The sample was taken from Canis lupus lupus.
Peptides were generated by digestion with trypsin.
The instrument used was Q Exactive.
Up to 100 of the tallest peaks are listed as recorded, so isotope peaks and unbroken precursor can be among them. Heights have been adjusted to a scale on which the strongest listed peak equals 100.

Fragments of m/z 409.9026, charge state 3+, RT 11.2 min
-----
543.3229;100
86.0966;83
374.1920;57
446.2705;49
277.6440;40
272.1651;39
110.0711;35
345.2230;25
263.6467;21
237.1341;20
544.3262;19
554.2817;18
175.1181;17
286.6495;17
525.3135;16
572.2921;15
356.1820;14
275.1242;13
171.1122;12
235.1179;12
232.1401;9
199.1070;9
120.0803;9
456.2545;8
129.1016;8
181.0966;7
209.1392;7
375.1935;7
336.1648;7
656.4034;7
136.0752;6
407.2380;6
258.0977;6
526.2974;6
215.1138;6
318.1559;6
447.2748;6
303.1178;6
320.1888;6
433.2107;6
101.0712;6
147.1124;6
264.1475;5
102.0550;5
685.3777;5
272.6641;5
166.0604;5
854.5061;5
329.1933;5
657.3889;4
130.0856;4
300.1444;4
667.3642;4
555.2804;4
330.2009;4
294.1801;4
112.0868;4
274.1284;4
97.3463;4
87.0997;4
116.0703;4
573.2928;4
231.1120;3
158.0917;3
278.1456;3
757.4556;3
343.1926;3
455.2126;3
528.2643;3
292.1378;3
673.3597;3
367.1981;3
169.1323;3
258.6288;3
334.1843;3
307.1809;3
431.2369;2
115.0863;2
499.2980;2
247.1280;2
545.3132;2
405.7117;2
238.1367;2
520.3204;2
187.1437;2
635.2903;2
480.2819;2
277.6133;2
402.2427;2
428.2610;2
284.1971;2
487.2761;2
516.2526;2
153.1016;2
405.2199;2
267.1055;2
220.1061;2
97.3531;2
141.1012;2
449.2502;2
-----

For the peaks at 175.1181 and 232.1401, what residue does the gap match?
That is a gap of 57.0220, so it matches glycine (G) (residue mass 57.0215).

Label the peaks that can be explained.
m/z 175.1181: y1
m/z 232.1401: y2
m/z 345.2230: y3
m/z 446.2705: y4
m/z 543.3229: y5
m/z 272.1651: y5²⁺
m/z 656.4034: y6
m/z 757.4556: y7
m/z 854.5061: y8
m/z 237.1341: b2
m/z 374.1920: b3
m/z 572.2921: b5
m/z 286.6495: b5²⁺
m/z 685.3777: b6
m/z 343.1926: b6²⁺
m/z 158.0917: y1-NH3
m/z 215.1138: y2-NH3
m/z 428.2610: y4-H2O
m/z 525.3135: y5-H2O
m/z 526.2974: y5-NH3
m/z 487.2761: y9-H2O²⁺
m/z 356.1820: b3-H2O
m/z 554.2817: b5-H2O
m/z 277.6440: b5-H2O²⁺
m/z 667.3642: b6-H2O
m/z 334.1843: b6-H2O²⁺
m/z 209.1392: a2
m/z 171.1122: int(LG)
m/z 181.0966: int(PT-H2O)
m/z 199.1070: int(PT)
m/z 235.1179: int(HP)
m/z 247.1280: int(HH-CO)
m/z 275.1242: int(HH)
m/z 318.1559: int(HPT-H2O)
m/z 336.1648: int(HPT)
m/z 449.2502: int(HPTL)
m/z 86.0966: immonium L/I
m/z 110.0711: immonium H
m/z 112.0868: immonium R-NH3
m/z 87.0997: immonium L/I isotope
m/z 238.1367: b2 isotope
m/z 272.6641: y5²⁺ isotope
m/z 278.1456: b5-H2O²⁺ isotope
m/z 375.1935: b3 isotope
m/z 447.2748: y4 isotope
m/z 544.3262: y5 isotope
m/z 555.2804: b5-H2O isotope
m/z 573.2928: b5 isotope

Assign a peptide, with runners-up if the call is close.
VHHPTLPTLGR - 0.99

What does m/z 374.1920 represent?
m/z 374.1920 is b3: the first 3 residues (VHH), charge 1+.

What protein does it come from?
Tapasin (TAPBP, Q5TJE4), residues 384 to 394.